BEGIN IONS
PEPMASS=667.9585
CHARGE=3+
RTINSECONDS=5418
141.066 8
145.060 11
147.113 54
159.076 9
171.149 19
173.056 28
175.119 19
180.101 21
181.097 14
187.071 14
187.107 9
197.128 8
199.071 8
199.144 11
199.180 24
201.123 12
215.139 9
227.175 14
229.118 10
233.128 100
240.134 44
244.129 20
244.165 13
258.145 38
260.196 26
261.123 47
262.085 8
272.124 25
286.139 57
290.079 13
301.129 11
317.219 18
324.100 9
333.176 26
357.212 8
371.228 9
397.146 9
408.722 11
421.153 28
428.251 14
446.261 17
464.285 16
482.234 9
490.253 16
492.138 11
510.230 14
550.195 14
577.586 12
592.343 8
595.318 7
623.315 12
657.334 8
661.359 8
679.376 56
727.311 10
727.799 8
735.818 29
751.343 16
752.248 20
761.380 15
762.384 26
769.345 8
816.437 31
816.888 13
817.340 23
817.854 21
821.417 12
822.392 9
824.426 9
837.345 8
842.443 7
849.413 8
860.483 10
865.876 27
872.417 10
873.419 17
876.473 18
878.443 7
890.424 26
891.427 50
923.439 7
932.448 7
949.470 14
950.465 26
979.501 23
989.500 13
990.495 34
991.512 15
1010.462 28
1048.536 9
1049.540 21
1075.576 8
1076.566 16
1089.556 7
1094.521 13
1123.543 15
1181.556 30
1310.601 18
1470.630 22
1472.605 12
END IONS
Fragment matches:
m/z 147.113: y1
m/z 260.196: y2
m/z 317.219: y3
m/z 464.285: y4
m/z 592.343: y5
m/z 679.376: y6
m/z 816.437: y7
m/z 408.722: y7++
m/z 979.501: y8
m/z 490.253: y8++
m/z 1094.521: y9
m/z 1181.556: y10
m/z 1310.601: y11
m/z 1470.630: y12
m/z 735.818: y12++
m/z 865.876: y14++
m/z 577.586: y14+++
m/z 173.056: b2
m/z 272.124: b3
m/z 727.311: y12-NH3++
m/z 145.060: a2
m/z 244.129: a3
m/z 421.153: int. PYC[Carbamidomethyl]
m/z 492.138: int. C[Carbamidomethyl]ESD
m/z 550.195: int. PYC[Carbamidomethyl]E
Possible sequences:
#1 DGVPYC[Carbamidomethyl]ESDYHSQFGIK [99%]
Chemical formula: C88H124N22O30S | Cleavages seen: 14 of 16 | Organism: Mus musculus | Observed mass: 2000.854 Da

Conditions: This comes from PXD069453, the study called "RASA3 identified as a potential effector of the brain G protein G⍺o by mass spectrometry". The sample under study is from Mus musculus. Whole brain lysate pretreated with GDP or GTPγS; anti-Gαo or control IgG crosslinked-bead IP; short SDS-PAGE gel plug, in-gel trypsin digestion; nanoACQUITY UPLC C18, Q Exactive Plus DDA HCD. Experimental condition: material: whole brain lysate immunoprecipitate; treatment: anti-Gαo IP, GTPγS; dose: 100 µM nucleotide; extract: gel plug in-gel tryptic digest. Proteins were subjected to digestion with trypsin. The instrument was Q Exactive Plus, and the fragmentation method was HCD.